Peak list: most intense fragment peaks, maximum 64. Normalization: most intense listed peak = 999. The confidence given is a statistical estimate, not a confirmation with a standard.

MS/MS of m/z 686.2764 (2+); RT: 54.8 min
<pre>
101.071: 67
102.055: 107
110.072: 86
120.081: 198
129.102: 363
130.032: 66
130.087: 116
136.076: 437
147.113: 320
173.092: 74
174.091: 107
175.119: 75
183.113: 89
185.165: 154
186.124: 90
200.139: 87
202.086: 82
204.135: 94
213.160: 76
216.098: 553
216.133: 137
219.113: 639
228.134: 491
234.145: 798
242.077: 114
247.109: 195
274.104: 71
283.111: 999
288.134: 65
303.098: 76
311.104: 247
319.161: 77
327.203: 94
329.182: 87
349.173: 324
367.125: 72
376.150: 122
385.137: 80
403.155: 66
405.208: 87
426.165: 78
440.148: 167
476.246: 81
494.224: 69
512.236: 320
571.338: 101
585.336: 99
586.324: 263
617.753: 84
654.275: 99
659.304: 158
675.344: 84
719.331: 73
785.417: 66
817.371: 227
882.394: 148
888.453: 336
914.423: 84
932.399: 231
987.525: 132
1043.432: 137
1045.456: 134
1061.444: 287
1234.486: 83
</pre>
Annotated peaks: 283.111 (a_2), 234.145 (y_2), 136.076 (Imm-Y), 129.102 (y_1-H2O), 349.173 (y_3), 512.236 (y_4), 147.113 (y_1), 1061.444 (y_9), 311.104 (b_2), 932.399 (y_8), 817.371 (y_7), 120.081 (Imm-F), 247.109 (b_2-CH4SO), 440.148 (b_3), 659.304 (y_5), 216.133 (y_2-H2O), 1043.432 (y_9-H2O), 376.150 (b_3-CH4SO), 130.087 (y_1-NH3), 102.055 (Imm-E), 654.275 (precursor-CH4SO(2+)), 426.165 (int. FYD), 274.104 (int. DGT), 494.224 (y_4-H2O)
Top candidate: M(+15.99)YEDGTFYDSK
Est. probability: 0.99
Chemical formula: C60H82N12O23S
Monoisotopic mass: 1370.5336 Da
Source protein: Transthyretin-like family protein (ttr-26, Q9XXR5)
Location: 50-60
Taxon: Caenorhabditis elegans
Another precursor seems to contribute: INVYYNEAGSNK (2+, m/z 686.33): 228.134 (b_2), 327.203 (b_3), 405.208 (y_4), 476.246 (y_5), 719.331 (y_7), 882.394 (y_8), 1045.456 (y_9)

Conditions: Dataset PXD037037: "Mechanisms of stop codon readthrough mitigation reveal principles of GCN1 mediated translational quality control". The study's record names Caenorhabditis elegans and Homo sapiens. The proteins had been digested by trypsin. Mass spectrometer Q Exactive HF, fragmentation HCD.